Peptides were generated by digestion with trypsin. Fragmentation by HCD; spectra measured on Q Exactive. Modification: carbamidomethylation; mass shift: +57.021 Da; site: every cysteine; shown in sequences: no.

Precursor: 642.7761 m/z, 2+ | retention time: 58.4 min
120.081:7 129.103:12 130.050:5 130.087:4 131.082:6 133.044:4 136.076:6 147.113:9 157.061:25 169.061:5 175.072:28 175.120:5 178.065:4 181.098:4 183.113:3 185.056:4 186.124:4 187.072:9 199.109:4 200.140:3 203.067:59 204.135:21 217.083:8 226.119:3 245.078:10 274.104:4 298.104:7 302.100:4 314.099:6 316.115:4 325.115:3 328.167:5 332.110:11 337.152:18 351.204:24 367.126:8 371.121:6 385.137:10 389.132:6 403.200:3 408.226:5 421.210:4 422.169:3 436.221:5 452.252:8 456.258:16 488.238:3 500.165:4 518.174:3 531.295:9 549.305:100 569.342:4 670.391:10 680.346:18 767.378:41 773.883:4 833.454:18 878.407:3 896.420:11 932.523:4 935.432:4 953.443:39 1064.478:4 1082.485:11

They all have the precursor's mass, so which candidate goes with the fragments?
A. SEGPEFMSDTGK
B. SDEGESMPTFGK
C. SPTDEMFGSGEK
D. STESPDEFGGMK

Which one? B, SDEGESMPTFGK.

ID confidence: 0.99
Assigned peaks: imm(F) (120.081) | y1-H2O+ (129.103) | y1-NH3+ (130.087) | y1+ (147.113) | EG-H2O internal (169.061) | a2+ (175.072) | PT-H2O internal (181.098) | b2-H2O+ (185.056) | y2-H2O+ (186.124) | EG internal (187.072) | PT internal (199.109) | b2+ (203.067) | y2+ (204.135) | ES internal (217.083) | DE internal (245.078) | GES internal (274.104) | EGE-H2O internal (298.104) | DEG internal (302.100) | b3-H2O+ (314.099) | EGE internal (316.115) | b3+ (332.110) | y3+ (351.204) | b4-H2O+ (371.121) | b4+ (389.132) | PTFG internal (403.200) | y4+ (452.252) | b5-H2O+ (500.165) | b5+ (518.174) | y5-H2O+ (531.295) | y5+ (549.305) | y6+ (680.346) | y7+ (767.378) | y8-H2O+ (878.407) | y8+ (896.420) | y9-H2O+ (935.432) | y9+ (953.443) | y10-H2O+ (1064.478) | y10+ (1082.485)